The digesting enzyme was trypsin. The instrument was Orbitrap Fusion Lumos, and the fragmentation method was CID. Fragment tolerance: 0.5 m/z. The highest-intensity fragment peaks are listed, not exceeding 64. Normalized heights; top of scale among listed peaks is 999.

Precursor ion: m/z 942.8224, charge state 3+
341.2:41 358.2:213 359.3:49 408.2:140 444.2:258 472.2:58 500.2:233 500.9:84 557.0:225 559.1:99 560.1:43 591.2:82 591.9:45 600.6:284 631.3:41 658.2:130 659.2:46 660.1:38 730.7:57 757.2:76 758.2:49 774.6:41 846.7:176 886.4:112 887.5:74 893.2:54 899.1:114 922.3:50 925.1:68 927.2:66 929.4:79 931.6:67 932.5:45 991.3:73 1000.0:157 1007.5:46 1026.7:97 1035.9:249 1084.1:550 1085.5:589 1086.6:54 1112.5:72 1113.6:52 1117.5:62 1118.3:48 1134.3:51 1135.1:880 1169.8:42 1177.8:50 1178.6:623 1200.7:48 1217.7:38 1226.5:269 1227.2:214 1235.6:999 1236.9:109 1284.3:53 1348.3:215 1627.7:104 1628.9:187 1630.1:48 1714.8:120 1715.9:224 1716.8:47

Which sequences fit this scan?
[+229.1629]-HYTIAALLSPYSYSTTAVVSNPQN
Certainty: 99%

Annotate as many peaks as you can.
358.2 [y3], 472.2 [y4], 559.1 [y5], 658.2 [y6], 757.2 [y7], 929.4 [y9], 1117.5 [y11], 1627.7 [y15], 1714.8 [y16], 631.3 [b3], 408.2 [b5(2+)], 886.4 [b6], 444.2 [b6(2+)], 500.2 [b7(2+)], 1112.5 [b8], 557.0 [b8(2+)], 600.6 [b9(2+)], 730.7 [b11(2+)], 899.1 [b14(2+)], 1000.0 [b16(2+)], 1035.9 [b17(2+)], 1085.5 [b18(2+)], 1135.1 [b19(2+)], 1178.6 [b20(2+)], 1235.6 [b21(2+)], 341.2 [y3-NH3], 846.7 [b13-H2O(2+)], 1026.7 [b17-H2O(2+)], 1226.5 [b21-H2O(2+) or b21-NH3(2+)], 359.3 [y3 M+1], 560.1 [y5 M+1], 659.2 [y6 M+1], 887.5 [b6 M+1], 1113.6 [b8 M+1], 1118.3 [y11 M+1]

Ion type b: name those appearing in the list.
b3, b5, b6, b7, b8, b9, b11, b14, b16, b17, b18, b19, b20 and b21.

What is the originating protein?
Transthyretin (Ttr, P07309), residues 124 to 147.

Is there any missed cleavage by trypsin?
No site was missed.

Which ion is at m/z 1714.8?
The identity of the m/z 1714.8 peak is y16: the last 16 residues (SPYSYSTTAVVSNPQN), charge 1+.